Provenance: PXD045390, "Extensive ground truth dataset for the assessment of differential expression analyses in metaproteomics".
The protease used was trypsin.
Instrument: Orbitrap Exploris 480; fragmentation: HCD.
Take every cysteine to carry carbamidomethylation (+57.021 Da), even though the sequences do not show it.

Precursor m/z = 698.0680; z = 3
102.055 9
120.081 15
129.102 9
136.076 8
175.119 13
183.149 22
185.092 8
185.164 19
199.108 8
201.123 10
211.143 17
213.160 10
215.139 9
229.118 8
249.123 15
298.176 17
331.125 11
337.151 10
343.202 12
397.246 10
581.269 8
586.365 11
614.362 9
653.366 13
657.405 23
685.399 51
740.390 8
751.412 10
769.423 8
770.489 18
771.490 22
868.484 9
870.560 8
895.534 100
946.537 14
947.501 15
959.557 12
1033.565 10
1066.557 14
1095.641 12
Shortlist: {"SPLVWSVVESIPIPDAVKR": "confident"}
Modifications: none | Molecular formula: C97H158N24O27 | Monoisotopic mass: 2091.1728 Da | Precursor mass error: +4.5 ppm | Matched intensity: 58% | Backbone bonds with an ion: 9 of 18 | Neutral mass: 2091.182 Da | Residues whose order the peaks leave open: S1-P2, W5-V7, S10-I11, P12-I13, P14-K18
Assignments:
mz,ion
175.12,y1
685.40,y6
343.20,y6^2+
895.53,y8
1095.64,y10
185.09,b2
298.18,b3
397.25,b4
769.42,b7
868.48,b8
751.41,b7-H2O
1066.56,b10-H2O
183.15,int. PL-CO
185.16,int. LV-CO
201.12,int. SI
211.14,int. PL
213.16,int. LV
229.12,int. VE
102.06,E immonium
Probably co-isolated: TNDIAGDGTTTATVLAQAIVR (3+), giving b3 331.13, y5 586.37, y6 657.41, y7 770.49